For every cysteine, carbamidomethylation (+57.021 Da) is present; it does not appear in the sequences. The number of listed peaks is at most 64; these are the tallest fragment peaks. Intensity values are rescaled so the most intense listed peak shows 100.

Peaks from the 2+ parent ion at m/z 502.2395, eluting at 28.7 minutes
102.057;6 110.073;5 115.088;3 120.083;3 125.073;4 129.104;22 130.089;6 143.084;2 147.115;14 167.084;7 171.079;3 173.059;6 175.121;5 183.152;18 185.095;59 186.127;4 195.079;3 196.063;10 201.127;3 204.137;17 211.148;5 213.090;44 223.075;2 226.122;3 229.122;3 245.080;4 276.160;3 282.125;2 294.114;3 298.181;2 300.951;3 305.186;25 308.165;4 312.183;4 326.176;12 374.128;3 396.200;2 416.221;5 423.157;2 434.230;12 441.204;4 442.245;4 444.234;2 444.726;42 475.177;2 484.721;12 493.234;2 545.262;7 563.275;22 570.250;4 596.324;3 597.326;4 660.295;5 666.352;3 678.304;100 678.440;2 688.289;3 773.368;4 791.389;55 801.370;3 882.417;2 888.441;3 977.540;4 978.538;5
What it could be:
  DPIDEETGK [99%]
Formula: C41H66N10O19 | Theoretical neutral mass: 1002.4506 Da | Intensity explained: 80% | Backbone bonds with an ion: 8 of 8 | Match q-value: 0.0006 | Protein match: PTS trehalose transporter subunit IIBC (CKN69_02425, A0A2R8A4Q4)
Labelled peaks:
102.057;6(E immonium) 110.073;5(unassigned) 115.088;3(unassigned) 120.083;3(unassigned) 125.073;4(unassigned) 129.104;22(y1-H2O+) 130.089;6(y1-NH3+) 143.084;2(unassigned) 147.115;14(y1+) 167.084;7(unassigned) 171.079;3(unassigned) 173.059;6(unassigned) 175.121;5(unassigned) 183.152;18(PI-CO internal) 185.095;59(a2+) 186.127;4(y2-H2O+) 195.079;3(b2-H2O+) 196.063;10(unassigned) 201.127;3(ID-CO internal) 204.137;17(y2+) 211.148;5(PI internal) 213.090;44(b2+) 223.075;2(unassigned) 226.122;3(unassigned) 229.122;3(ID internal) 245.080;4(DE internal) 276.160;3(unassigned) 282.125;2(unassigned) 294.114;3(unassigned) 298.181;2(a3+) 300.951;3(unassigned) 305.186;25(y3+) 308.165;4(b3-H2O+) 312.183;4(unassigned) 326.176;12(b3+) 374.128;3(unassigned) 396.200;2(y7++) 416.221;5(y4-H2O+) 423.157;2(unassigned) 434.230;12(y4+) 441.204;4(b4+) 442.245;4(unassigned) 444.234;2(unassigned) 444.726;42(y8++) 475.177;2(DEET internal) 484.721;12(unassigned) 493.234;2(p-H2O++) 545.262;7(y5-H2O+) 563.275;22(y5+) 570.250;4(b5+) 596.324;3(unassigned) 597.326;4(unassigned) 660.295;5(y6-H2O+) 666.352;3(unassigned) 678.304;100(y6+) 678.440;2(unassigned) 688.289;3(unassigned) 773.368;4(unassigned) 791.389;55(y7+) 801.370;3(unassigned) 882.417;2(unassigned) 888.441;3(y8+) 977.540;4(unassigned) 978.538;5(unassigned)

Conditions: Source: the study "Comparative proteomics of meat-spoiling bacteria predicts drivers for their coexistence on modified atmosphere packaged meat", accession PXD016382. The sample: material: bacterial cells; medium: meat simulation medium; time: exponential growth phase. enzyme=trypsin. Recorded with HCD fragmentation (instrument: Q Exactive HF-X).